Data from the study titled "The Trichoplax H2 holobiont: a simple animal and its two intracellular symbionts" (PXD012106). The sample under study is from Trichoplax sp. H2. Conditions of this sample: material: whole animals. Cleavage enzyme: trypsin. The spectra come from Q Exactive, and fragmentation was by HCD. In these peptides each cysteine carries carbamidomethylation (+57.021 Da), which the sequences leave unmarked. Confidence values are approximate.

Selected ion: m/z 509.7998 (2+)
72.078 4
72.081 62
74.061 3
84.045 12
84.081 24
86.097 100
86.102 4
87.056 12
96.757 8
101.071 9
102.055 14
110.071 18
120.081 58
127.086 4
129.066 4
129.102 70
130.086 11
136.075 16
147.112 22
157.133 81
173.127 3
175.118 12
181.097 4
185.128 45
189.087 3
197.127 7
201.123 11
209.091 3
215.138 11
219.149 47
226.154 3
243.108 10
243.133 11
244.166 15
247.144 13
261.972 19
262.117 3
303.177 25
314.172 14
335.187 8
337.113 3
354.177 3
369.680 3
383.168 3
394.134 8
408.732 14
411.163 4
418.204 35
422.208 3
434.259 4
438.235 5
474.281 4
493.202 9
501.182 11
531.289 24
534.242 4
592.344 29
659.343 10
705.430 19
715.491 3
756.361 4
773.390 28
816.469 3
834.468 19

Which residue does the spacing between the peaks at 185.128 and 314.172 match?
The gap equals 129.044 and corresponds to glutamate (E), which has a residue mass of 129.043.

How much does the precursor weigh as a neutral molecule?
In daltons, 1017.585, from (m/z − 1.00728) × 2.

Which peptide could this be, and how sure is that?
ALELGYKPK
Reliability: very high, 99%

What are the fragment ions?
147.112: y1 | 244.166: y2 | 592.344: y5 | 705.430: y6 | 834.468: y7 | 474.281: y8²⁺ | 185.128: b2 | 314.172: b3 | 129.102: y1-H2O | 130.086: y1-NH3 | 226.154: y2-H2O | 816.469: y7-H2O | 408.732: y7-H2O²⁺ | 157.133: a2 | 84.045: Imm-E-H2O | 84.081: Imm-K-NH3 | 86.097: Imm-L/I | 102.055: Imm-E | 136.075: Imm-Y

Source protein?
acetyl-CoA C-acyltransferase (TRIADDRAFT_50073, B3RSZ4, Trichoplax adhaerens), residues 277 to 285.

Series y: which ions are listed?
y1, y2, y5, y6, y7 and y8.

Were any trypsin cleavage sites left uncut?
No, none.